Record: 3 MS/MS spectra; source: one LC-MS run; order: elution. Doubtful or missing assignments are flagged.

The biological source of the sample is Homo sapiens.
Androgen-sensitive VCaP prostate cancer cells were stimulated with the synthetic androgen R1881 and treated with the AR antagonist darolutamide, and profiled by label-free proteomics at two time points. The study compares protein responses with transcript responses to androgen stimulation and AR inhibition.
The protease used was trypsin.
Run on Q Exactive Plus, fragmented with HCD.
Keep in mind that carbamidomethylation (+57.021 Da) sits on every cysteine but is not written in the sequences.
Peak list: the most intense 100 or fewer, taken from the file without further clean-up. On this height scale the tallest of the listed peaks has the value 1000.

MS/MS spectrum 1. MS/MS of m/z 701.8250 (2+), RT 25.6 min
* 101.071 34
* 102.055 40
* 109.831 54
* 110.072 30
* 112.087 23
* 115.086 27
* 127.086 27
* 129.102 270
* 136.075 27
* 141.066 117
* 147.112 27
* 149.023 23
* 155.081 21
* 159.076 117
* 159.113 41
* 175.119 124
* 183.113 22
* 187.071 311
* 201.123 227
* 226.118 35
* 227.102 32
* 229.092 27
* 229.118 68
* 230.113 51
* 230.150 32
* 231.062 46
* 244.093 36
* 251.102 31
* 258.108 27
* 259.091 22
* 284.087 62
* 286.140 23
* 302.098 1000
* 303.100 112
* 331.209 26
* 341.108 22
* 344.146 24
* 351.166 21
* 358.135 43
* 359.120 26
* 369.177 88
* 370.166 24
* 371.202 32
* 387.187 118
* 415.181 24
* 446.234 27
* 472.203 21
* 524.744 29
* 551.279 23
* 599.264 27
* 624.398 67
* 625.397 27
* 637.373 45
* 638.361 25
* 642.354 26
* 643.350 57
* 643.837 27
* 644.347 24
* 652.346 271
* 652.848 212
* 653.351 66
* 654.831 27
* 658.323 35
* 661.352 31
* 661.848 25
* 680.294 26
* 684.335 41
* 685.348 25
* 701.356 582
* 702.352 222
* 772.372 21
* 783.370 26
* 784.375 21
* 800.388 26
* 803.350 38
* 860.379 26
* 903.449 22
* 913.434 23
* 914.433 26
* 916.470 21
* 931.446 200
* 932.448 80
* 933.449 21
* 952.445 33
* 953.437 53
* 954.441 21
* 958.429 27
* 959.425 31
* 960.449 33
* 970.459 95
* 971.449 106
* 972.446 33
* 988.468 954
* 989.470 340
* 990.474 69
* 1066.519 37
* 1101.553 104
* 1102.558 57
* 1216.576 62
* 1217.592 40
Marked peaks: 147.112 is y(1), 230.150 is y(2), 803.350 is y(8), 931.446 is y(9), 988.468 is y(10), 1101.553 is y(11), 551.279 is y(11)²⁺, 1216.576 is y(12), 187.071 is b(2), 302.098 is b(3), 415.181 is b(4), 472.203 is b(5), 129.102 is y(1)-H2O, 913.434 is y(9)-H2O, 970.459 is y(10)-H2O, 971.449 is y(10)-NH3, 284.087 is b(3)-H2O, 159.076 is a(2), 387.187 is a(4), 201.123 is internal DL-CO, 229.092 is internal GGN, 229.118 is internal DL, 231.062 is internal DD, 244.093 is internal NE, 259.091 is internal EE, 286.140 is internal DLG, 344.146 is internal DDL, 358.135 is internal GGNE, 102.055 is imm(E), 303.100 is b(3) isotope, 932.448 is y(9) isotope, 933.449 is y(9) 2nd isotope, 972.446 is y(10)-NH3 isotope, 989.470 is y(10) isotope, 990.474 is y(10) 2nd isotope, 1102.558 is y(11) isotope
Plausible peptides:
- ADDLGKGGNEEST[Dehydrated]K (weak)
- ADDLGKGGNEES[Dehydrated]TK (very weak)
- ADDLGKGGNE[Dehydrated]ESTK (very weak)
- ADDLGKGGNEE[Dehydrated]STK (very weak)
Protein: Superoxide dismutase [Cu-Zn] (SOD1, P00441)

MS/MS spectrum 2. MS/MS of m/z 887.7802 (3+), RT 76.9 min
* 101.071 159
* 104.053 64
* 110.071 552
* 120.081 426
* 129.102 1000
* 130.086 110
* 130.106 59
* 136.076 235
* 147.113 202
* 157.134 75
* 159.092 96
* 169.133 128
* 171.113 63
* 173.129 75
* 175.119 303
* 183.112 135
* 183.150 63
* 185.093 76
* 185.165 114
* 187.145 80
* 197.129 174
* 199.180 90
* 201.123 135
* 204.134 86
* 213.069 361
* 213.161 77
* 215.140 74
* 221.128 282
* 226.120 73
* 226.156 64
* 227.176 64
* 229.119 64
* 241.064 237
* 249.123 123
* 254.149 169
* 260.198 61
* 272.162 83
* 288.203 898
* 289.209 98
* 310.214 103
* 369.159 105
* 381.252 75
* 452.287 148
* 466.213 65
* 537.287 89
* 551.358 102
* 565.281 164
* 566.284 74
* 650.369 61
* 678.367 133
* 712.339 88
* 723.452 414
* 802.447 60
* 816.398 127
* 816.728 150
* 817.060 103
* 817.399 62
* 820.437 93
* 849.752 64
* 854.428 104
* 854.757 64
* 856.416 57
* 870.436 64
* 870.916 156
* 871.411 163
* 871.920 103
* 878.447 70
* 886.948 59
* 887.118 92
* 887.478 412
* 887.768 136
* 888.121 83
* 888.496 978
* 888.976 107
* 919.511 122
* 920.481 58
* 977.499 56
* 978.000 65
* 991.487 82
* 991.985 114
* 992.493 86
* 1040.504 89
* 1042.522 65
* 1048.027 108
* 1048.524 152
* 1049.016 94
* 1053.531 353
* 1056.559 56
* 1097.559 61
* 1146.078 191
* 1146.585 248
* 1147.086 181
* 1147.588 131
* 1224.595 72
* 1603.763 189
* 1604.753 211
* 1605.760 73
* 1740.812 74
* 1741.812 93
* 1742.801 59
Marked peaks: 147.113 is y(1), 870.436 is y(15)²⁺, 977.499 is y(17)²⁺, 249.123 is b(2), 129.102 is y(1)-H2O, 130.086 is y(1)-NH3, 201.123 is y(2)-NH3, 272.162 is y(3)-NH3, 878.447 is y(7)-NH3, 221.128 is a(2), 887.768 is prec³⁺, 101.071 is imm(Q), 120.081 is imm(F), 159.092 is imm(W), 130.106 is y(1)-H2O isotope, 978.000 is y(17)²⁺ isotope
Plausible peptides:
- TFTTQETITNAETAKEW[Dioxidation]FLQAAK (very weak)

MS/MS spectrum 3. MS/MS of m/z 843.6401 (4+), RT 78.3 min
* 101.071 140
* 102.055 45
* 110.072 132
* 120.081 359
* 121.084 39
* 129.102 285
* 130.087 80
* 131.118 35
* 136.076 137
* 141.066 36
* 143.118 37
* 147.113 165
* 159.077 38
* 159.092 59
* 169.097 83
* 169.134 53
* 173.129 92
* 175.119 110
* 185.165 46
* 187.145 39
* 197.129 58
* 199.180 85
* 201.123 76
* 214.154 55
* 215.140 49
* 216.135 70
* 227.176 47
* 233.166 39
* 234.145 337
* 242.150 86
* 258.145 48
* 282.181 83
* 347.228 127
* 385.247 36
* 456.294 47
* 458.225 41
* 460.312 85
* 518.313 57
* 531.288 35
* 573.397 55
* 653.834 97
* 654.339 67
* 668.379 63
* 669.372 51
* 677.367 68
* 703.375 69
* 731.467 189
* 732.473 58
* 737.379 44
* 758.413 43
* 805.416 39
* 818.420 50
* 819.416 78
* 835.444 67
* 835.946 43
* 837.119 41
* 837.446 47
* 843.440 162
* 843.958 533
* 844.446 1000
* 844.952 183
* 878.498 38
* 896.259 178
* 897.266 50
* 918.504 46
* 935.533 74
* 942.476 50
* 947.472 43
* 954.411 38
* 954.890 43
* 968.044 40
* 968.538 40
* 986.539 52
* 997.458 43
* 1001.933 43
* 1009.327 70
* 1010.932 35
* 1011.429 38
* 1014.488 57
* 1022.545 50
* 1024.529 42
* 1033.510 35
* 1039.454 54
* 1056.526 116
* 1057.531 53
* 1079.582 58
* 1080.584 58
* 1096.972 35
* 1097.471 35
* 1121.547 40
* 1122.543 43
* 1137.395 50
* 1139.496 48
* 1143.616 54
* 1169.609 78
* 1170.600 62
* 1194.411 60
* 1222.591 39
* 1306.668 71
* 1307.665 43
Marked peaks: 147.113 is y(1), 234.145 is y(2), 347.228 is y(3), 460.312 is y(4), 573.397 is y(5), 731.467 is y(7), 878.498 is y(8), 935.533 is y(9), 1022.545 is y(10), 1079.582 is y(11), 1009.327 is b(8), 1137.395 is b(9), 1194.411 is b(10), 1010.932 is b(17)²⁺, 1039.454 is b(18)²⁺, 129.102 is y(1)-H2O, 130.087 is y(1)-NH3, 216.135 is y(2)-H2O, 918.504 is y(9)-NH3, 531.288 is y(11)-H2O²⁺, 1001.933 is b(17)-H2O²⁺, 258.145 is internal SLG, 385.247 is internal GTLL, 101.071 is imm(Q), 102.055 is imm(E), 110.072 is imm(H), 120.081 is imm(F), 121.084 is imm(F) isotope, 732.473 is y(7) isotope, 1011.429 is b(17)²⁺ isotope, 1080.584 is y(11) isotope
Plausible peptides:
- [Formyl]-ESESCDCLQGFQLTHSLGGGTGSGM[Oxidation]GTLLISK (very weak)